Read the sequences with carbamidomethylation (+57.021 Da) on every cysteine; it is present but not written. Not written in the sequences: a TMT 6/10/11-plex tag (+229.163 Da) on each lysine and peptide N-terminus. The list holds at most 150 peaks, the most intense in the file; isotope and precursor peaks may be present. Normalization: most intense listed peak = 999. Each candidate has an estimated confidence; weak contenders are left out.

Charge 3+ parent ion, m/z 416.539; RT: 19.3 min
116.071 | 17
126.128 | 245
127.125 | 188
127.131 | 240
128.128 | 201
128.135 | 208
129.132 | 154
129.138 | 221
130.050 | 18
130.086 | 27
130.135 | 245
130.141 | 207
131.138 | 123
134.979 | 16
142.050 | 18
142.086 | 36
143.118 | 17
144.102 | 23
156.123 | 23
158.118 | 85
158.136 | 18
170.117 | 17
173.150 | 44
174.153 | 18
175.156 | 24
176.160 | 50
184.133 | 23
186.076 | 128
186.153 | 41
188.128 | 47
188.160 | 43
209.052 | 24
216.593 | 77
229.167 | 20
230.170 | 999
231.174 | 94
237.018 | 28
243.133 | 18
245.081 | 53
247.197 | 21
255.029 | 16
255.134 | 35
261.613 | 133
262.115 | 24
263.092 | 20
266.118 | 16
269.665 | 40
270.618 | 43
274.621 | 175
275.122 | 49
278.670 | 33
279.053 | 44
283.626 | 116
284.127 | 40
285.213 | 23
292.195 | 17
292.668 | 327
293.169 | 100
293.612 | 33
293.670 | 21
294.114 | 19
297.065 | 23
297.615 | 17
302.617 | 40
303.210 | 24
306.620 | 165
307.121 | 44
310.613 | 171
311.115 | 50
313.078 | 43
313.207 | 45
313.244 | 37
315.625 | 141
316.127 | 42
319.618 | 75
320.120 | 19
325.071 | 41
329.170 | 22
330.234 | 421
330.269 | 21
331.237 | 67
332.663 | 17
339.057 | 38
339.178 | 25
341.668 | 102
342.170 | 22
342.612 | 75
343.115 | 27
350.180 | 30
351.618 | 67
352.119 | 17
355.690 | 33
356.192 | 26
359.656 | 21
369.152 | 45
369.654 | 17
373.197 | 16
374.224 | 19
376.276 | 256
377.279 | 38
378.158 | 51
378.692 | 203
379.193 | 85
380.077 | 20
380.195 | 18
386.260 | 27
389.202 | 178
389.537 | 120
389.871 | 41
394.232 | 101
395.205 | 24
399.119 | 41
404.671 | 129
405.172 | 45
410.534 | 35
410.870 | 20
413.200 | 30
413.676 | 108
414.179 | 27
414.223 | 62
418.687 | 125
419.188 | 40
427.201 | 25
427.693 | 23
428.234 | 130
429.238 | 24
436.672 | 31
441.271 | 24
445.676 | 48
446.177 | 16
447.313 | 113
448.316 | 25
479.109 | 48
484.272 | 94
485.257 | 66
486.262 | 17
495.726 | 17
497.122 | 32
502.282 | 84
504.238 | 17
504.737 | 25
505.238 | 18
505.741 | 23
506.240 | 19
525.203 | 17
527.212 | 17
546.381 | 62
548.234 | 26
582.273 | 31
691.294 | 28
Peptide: M[Oxidation]DGDVAK and a calcium ion in place of two protons (+37.947 Da), position not fixed by the fragments, 40%
Marked peaks:
ion	m/z
y1	376.276
y2	447.313
y3	546.381
y4++	350.180
y5++	378.692
y4-NH3++	341.668
y6-H2O++	427.201
y6-NH3++	427.693
b2-CH4SO	428.234
b3-CH4SO	485.257
precursor-CH4SO+++	395.205
precursor-H2O+++	410.534
tag ion	230.170
tag reporter	126.128
tag reporter	127.125
tag reporter	127.131
tag reporter	128.128
tag reporter	128.135
tag reporter	129.132
tag reporter	129.138
tag reporter	130.135
tag reporter	130.141
tag reporter	131.138
tag ion iso1	231.174
y4-NH3++ iso1	342.170
y1 iso1	377.279
y5++ iso1	379.193
precursor-H2O+++ iso1	410.870
b2-CH4SO iso1	429.238
y2 iso1	448.316
b3-CH4SO iso1	486.262

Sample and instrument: Sample origin: Mus musculus. Conditions of this sample: strain: C57BL/6 background; material: tibialis anterior muscle; health: mixed: healthy and Duchenne muscular dystrophy models; time: 80 weeks of age; multiplexed genotypes: wild type, mdx, mdx52 (3 mice each); fraction: IEF fraction 24. Digestion: trypsin. Instrument: Q Exactive, HCD.